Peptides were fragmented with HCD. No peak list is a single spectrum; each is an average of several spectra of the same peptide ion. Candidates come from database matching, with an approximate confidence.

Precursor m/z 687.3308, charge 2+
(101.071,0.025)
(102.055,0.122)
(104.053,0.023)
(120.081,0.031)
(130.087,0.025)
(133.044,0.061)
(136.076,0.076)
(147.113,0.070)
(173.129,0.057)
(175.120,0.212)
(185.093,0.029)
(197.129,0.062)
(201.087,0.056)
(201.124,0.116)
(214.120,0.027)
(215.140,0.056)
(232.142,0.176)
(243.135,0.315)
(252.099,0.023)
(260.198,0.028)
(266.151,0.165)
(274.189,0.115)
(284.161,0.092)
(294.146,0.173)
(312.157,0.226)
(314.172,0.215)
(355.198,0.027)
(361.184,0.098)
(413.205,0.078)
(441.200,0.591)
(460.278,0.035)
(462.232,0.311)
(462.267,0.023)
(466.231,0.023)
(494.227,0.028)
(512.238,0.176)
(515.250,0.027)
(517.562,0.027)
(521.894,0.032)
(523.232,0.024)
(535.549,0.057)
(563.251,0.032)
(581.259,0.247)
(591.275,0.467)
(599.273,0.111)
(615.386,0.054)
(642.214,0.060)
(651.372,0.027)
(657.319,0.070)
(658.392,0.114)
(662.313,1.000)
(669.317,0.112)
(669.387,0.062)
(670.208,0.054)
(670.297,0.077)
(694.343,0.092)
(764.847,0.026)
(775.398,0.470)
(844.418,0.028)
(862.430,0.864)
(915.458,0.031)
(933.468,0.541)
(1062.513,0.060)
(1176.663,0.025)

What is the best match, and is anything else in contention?
Q(-17.03)SLEASLAETEGR
Chance of being right: 0.99

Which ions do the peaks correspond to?
102.055: immonium E
173.129: internal-SL-CO
175.120: y(1)
201.087: internal-EA
201.124: internal-SL
215.140: internal-LE-CO
232.142: y(2)
243.135: internal-LE
284.161: a(3)
294.146: b(3)-H2O
312.157: b(3)
314.172: internal-LEA
361.184: y(3)
413.205: a(4)
441.200: b(4)
462.232: y(4)
494.227: b(5)-H2O
512.238: b(5)
581.259: b(6)-H2O
591.275: y(5)
599.273: b(6)
662.313: y(6)
694.343: b(7)-H2O
775.398: y(7)
844.418: y(8)-H2O
862.430: y(8)
915.458: y(9)-H2O
933.468: y(9)
1062.513: y(10)

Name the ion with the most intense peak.
The annotation at m/z 662.313 is y(6), which stands for the last 6 residues (AETEGR), charge 1+.

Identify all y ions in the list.
y1, y2, y3, y4, y5, y6, y7, y8, y9 and y10.

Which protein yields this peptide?
Keratin, type I cytoskeletal 10 (KRT10, P13645), residues 387 to 399.